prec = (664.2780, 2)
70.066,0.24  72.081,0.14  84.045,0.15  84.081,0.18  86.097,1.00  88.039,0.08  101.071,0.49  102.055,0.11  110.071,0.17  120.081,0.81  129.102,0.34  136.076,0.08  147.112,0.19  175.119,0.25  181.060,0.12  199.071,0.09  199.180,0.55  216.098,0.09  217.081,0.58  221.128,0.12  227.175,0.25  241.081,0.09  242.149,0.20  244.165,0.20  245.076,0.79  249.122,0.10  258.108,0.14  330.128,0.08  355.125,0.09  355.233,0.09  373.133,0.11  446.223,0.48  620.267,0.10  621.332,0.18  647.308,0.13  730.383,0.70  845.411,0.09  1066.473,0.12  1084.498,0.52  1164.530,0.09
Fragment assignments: 147.112 is y1 +K; 446.223 is y4 +PSD; 620.267 is y5 +C(+71.04); 245.076 is b2 +DE; 129.102 is y1-H2O; 88.039 is a1; 217.081 is a2; 70.066 is P immonium; 84.045 is E-H2O immonium; 84.081 is K-NH3 immonium; 102.055 is E immonium; 120.081 is F immonium
Potential peptides:
#1 DEFTNTC(+71.04)PSDK (0.90)
Mods: propionamide on C7 | Elemental formula: C54H82N14O23S | Precursor error: +1.2 ppm | Bonds covered: 4 of 10 | From protein: Chloride intracellular channel protein 4 (CLIC4, Q9Y696) | Location: 228-238 | Residues whose order the peaks leave open: D1-E2, F3-T6, P8-D10

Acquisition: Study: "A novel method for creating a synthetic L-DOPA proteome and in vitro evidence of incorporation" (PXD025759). Sample from Homo sapiens. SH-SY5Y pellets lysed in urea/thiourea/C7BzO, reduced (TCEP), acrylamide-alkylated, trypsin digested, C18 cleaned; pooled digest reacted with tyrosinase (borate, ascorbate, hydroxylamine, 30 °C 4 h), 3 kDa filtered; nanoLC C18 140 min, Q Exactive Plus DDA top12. Conditions of this sample: strain: SH-SY5Y; material: cell lysate tryptic digest (pooled, untreated cells); treatment: none (unconverted control digest); dose: none. Digestion protease: trypsin.